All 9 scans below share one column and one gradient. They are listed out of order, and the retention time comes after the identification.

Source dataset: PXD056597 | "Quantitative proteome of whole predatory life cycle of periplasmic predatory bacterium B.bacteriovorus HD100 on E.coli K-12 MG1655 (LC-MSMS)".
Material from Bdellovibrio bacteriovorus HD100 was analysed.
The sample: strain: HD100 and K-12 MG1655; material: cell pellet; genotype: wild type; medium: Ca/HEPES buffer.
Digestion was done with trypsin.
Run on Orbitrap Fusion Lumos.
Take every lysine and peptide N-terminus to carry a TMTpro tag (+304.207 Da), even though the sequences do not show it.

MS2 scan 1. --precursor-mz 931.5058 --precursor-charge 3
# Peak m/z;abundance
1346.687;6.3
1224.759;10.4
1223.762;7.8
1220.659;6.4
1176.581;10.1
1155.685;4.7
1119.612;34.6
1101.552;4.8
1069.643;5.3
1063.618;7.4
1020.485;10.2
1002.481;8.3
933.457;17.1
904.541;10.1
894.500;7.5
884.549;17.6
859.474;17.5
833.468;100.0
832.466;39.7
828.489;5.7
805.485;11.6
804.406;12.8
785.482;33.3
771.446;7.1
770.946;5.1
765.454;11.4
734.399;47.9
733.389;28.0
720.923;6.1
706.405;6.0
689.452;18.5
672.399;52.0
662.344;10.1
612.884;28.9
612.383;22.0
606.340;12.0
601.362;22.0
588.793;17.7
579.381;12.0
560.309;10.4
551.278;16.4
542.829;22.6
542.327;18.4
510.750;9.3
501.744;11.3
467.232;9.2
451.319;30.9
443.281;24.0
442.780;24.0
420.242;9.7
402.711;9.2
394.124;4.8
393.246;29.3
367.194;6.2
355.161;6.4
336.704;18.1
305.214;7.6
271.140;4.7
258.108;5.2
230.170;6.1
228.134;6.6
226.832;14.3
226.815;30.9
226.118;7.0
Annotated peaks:
228.134: GLG internal
258.108: DAA internal
305.214: intact tag
355.161: PQE internal
451.319: y1
560.309: y6++
579.381: y2
662.344: b3
765.454: y3
894.500: y4
933.457: b6
1002.481: b7-H2O
1020.485: b7
1101.552: b8-H2O
1119.612: y6
1176.581: b9
1220.659: y7
1346.687: b11
Candidate peptides:
#1 NQDAAESVGLGLLTPQEWQK (0.99)
Probable second peptide in the scan: GPAAALVQAAYYDDVDAALTTDPNEKK, charge 4, m/z 930.75; its peaks: b4 601.362, b5 672.399, b6 785.482, b7 884.549, y5 1223.762
RT (min): 85.8

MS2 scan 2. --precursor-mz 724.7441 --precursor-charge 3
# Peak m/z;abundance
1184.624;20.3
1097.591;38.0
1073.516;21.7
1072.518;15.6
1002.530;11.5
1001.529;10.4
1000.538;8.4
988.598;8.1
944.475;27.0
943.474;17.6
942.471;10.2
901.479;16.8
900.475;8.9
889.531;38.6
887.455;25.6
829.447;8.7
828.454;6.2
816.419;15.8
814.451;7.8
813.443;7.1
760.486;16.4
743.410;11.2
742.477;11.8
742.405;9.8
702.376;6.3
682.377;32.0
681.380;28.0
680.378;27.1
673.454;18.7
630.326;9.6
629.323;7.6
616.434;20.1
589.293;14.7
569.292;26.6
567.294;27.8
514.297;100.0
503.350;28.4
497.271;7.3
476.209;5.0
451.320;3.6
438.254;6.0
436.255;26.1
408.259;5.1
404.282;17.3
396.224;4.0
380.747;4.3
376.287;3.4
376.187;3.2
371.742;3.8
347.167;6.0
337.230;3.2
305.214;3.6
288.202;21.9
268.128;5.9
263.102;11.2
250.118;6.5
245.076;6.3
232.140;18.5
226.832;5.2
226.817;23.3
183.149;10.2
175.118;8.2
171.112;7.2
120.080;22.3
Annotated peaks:
175.118: y1
232.140: y2
305.214: intact tag
347.167: y3
376.287: a1
396.224: PIAN internal
404.282: b1
476.209: y4
503.350: b2
589.293: y5
616.434: b3
673.454: b4
702.376: y6
742.477: b5-H2O
760.486: b5
816.419: y7
887.455: y8
889.531: b6
988.598: b7
1000.538: y9
1097.591: y10
1184.624: y11
Candidate peptides:
#1 VVLGSEVSPIANIIEDGR (0.99)
Probable second peptide in the scan: MMLFDEPTSALDPELR, charge 3, m/z 723.70; its peaks: y2 288.202, y4 514.297, b2 567.294, y5 629.323, b3 680.378, y6 742.405, y7 813.443, y8 900.475, b5 942.471, y9 1001.529
RT (min): 87.3

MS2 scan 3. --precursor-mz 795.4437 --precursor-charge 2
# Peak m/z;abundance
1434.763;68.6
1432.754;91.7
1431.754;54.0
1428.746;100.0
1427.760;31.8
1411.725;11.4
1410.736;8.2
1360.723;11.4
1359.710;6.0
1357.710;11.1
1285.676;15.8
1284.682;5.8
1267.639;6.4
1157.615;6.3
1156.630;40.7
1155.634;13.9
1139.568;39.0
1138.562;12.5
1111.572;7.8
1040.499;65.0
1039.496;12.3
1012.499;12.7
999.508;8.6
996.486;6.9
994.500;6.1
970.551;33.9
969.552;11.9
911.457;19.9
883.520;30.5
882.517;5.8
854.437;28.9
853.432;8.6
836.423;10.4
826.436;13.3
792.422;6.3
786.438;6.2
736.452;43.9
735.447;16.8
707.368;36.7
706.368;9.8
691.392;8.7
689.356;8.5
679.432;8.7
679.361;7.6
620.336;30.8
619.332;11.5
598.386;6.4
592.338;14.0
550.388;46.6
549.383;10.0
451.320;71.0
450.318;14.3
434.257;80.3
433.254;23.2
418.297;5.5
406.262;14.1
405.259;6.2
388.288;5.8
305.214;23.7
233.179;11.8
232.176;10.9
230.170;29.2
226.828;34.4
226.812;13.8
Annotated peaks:
305.214: intact tag
406.262: a1
433.254: y5-H2O++
434.257: b1
451.320: y1
550.388: y2
592.338: a2
620.336: b2
679.432: y3
689.356: b3-H2O
707.368: b3
736.452: y4
786.438: parent-H2O++
826.436: a4
836.423: b4-H2O
854.437: b4
883.520: y5
911.457: b5
970.551: y6
1012.499: a6
1040.499: b6
1111.572: a7
1139.568: b7
1156.630: y7
Candidate peptides:
#1 EWSFGEVK (0.99)
RT (min): 72.8

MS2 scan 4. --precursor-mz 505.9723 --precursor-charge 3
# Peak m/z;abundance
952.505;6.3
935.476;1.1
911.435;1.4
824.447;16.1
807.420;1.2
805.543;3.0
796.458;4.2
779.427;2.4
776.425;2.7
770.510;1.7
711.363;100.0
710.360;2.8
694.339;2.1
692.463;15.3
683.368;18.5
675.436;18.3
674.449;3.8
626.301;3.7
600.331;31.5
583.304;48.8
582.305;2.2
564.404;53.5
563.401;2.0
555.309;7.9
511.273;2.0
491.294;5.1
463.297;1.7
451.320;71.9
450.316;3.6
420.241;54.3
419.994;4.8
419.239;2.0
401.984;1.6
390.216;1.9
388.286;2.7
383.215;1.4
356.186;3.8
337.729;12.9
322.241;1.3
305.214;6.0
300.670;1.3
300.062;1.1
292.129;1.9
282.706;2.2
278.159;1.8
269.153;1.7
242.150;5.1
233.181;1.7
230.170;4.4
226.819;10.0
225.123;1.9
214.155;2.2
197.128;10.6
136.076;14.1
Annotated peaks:
136.076: imm. Y
214.155: QI-CO internal
242.150: QI internal
282.706: y2++
292.129: YQ internal
305.214: intact tag
420.241: b1
451.320: y1
555.309: a2
564.404: y2
583.304: b2
674.449: y3-H2O
675.436: y3-NH3
683.368: a3
692.463: y3
694.339: b3-NH3
711.363: b3
796.458: a4
805.543: y4
807.420: b4-NH3
824.447: b4
935.476: b5-NH3
952.505: b5
Candidate peptides:
#1 DYQIQIK (0.99)
RT (min): 62.3

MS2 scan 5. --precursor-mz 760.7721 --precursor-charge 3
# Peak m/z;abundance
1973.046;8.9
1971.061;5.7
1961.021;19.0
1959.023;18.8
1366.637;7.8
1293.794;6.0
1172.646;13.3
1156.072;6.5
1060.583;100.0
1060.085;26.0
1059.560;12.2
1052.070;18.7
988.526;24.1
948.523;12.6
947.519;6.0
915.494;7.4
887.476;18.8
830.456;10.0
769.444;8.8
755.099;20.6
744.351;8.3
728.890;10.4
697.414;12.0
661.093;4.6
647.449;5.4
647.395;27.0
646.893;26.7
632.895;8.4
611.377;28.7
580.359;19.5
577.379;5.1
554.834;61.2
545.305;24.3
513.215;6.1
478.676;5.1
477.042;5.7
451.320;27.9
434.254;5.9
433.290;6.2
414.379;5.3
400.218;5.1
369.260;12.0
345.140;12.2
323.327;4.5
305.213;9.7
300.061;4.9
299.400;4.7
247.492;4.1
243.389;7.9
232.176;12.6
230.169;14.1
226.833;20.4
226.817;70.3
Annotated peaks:
305.213: intact tag
369.260: b1++
433.290: b2++
451.320: y1
554.834: b4++
580.359: y2
611.377: b5++
646.893: b6++
647.395: b6++ isotope
697.414: b7++
755.099: parent-NH3+++
769.444: b9++
830.456: y4
887.476: y5
915.494: b11++
988.526: y6
1059.560: y7
1172.646: y8
Candidate peptides:
#1 KQQDLATGSYEK (0.99)
RT (min): 47.9

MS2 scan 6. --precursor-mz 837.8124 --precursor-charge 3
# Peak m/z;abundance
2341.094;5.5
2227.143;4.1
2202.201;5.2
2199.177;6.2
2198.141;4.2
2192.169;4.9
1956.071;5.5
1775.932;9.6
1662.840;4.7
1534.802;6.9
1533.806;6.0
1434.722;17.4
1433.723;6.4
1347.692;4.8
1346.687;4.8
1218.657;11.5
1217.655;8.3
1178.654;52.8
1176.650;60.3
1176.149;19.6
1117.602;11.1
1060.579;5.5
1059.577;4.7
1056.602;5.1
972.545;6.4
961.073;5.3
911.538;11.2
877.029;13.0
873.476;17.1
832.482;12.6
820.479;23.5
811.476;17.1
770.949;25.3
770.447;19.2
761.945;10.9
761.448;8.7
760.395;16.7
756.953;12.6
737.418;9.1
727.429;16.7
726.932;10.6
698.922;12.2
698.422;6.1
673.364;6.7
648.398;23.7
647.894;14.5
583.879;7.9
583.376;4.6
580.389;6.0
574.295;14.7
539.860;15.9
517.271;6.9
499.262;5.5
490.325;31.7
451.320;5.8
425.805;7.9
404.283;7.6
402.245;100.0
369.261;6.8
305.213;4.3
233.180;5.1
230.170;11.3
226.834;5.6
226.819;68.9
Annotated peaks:
305.213: intact tag
369.261: b1++
402.245: y4
425.805: b2++
490.325: b3++
499.262: y5-H2O
517.271: y5
539.860: b4++
574.295: y6
583.376: b5++
647.894: b6++
673.364: y7
698.422: b7++
726.932: b8++
727.429: b8++ isotope
760.395: y8
761.448: b9-H2O++
761.945: b9-H2O++ isotope
770.447: b9++
770.949: b9++ isotope
811.476: b10-NH3++
873.476: y9
911.538: b12-NH3++
961.073: b13-NH3++
972.545: y10
1059.577: y11
1060.579: y11 isotope
1217.655: y13
1218.657: y13 isotope
1346.687: y14
1347.692: y14 isotope
1433.723: y15
Candidate peptides:
#1 KIEVSETGSVLSVGDGVAR (0.99)
RT (min): 65.8

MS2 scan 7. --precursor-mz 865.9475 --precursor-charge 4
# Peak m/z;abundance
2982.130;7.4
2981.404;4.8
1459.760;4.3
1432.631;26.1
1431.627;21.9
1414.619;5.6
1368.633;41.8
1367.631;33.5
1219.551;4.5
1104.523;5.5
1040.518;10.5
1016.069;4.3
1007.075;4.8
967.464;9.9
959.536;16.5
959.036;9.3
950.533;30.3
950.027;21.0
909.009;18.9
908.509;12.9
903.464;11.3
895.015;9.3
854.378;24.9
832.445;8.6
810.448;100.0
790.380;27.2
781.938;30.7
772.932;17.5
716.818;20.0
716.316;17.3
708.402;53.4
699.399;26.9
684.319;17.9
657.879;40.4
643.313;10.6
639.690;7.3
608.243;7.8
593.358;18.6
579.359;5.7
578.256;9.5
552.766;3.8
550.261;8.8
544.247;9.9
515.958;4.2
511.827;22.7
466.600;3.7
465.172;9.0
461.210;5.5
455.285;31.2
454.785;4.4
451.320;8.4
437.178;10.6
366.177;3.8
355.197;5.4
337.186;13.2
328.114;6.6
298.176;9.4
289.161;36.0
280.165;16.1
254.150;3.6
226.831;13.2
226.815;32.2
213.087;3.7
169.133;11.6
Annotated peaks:
213.087: PD internal
254.150: GPV internal
280.165: PVT-H2O internal
289.161: y2
298.176: PVT internal
328.114: PDD internal
355.197: GPVT internal
366.177: DHL internal
455.285: b3++
461.210: y4
465.172: PDDH internal
511.827: b4++
544.247: y9-NH3++
552.766: y9++
578.256: PDDHL internal
593.358: b5++
608.243: y5
643.313: y6-CH4SO
657.879: b6++
684.319: y12-CH4SO++
699.399: b7-H2O++
708.402: b7++
716.316: y12++
716.818: y12++ isotope
772.932: b8-H2O++
781.938: b8++
790.380: y7-CH4SO
810.448: b9++
854.378: y7
903.464: y8-CH4SO
908.509: b11++
909.009: b11++ isotope
950.027: b12-H2O++
950.533: b12-H2O++ isotope
959.036: b12++
959.536: b12++ isotope
967.464: y8
1040.518: y9-CH4SO
1104.523: y9
1219.551: y10
1367.631: y12-CH4SO
1368.633: y12-CH4SO isotope
1431.627: y12
1432.631: y12 isotope
Candidate peptides:
#1 KGDIYETFGPVTIPDDHLFVM(ox)GDNR (0.99)
RT (min): 82.2

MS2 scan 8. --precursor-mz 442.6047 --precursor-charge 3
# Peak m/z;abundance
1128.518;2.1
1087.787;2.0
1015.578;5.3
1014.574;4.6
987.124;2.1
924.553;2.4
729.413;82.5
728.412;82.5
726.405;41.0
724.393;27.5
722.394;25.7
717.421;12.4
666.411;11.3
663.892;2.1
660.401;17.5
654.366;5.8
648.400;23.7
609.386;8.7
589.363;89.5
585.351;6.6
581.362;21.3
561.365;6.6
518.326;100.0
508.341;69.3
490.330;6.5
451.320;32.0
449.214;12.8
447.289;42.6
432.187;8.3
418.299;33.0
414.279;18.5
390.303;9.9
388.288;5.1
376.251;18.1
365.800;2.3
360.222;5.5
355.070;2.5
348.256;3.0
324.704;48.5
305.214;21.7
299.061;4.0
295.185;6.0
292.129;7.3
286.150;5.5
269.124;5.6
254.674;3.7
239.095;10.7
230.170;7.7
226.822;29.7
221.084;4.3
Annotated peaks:
254.674: y2++
305.214: intact tag
324.704: y4-H2O++
348.256: a1
360.222: y5-H2O++
376.251: b1
447.289: b2
451.320: y1
490.330: a3
508.341: y2
518.326: b3
561.365: a4
589.363: b4
609.386: y3
648.400: y4-H2O
660.401: b5
666.411: y4
717.421: b6
Candidate peptides:
#1 AAAAAGTGK (0.99)
RT (min): 35.8

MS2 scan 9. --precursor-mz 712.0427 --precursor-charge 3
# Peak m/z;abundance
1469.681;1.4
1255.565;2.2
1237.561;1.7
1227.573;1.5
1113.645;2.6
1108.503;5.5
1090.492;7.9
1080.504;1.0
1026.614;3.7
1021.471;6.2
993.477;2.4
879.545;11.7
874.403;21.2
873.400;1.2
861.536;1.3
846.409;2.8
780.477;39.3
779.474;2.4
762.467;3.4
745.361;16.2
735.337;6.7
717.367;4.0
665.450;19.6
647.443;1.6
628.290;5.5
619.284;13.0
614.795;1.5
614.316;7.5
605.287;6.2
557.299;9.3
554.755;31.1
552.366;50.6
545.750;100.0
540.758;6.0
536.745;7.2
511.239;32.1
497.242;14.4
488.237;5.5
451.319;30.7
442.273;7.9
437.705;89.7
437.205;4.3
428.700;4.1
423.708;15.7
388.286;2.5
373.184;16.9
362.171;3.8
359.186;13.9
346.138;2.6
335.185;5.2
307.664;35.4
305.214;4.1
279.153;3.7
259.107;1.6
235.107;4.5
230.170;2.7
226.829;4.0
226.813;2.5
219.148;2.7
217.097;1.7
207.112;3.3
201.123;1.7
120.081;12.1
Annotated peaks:
120.081: imm. F
207.112: FS-CO internal
217.097: FS-H2O internal
235.107: FS internal
279.153: b2++
305.214: intact tag
307.664: b3++
362.171: FVD internal
373.184: b4++
428.700: b5-H2O++
437.705: b5++
442.273: b1
451.319: y1
511.239: b6++
545.750: b7-H2O++
552.366: y2
554.755: b7++
557.299: b2
614.316: b3
619.284: b8-H2O++
628.290: b8++
647.443: y3-H2O
665.450: y3
717.367: a4
735.337: b10++
745.361: b4
762.467: y4-H2O
780.477: y4
846.409: a5
861.536: y5-H2O
874.403: b5
879.545: y5
993.477: a6
1021.471: b6
1026.614: y6
1080.504: a7
1090.492: b7-H2O
1108.503: b7
1113.645: y7
1227.573: a8
1237.561: b8-H2O
1255.565: b8
Candidate peptides:
#1 HDGMEFSFVDLTK (0.99)
RT (min): 81.6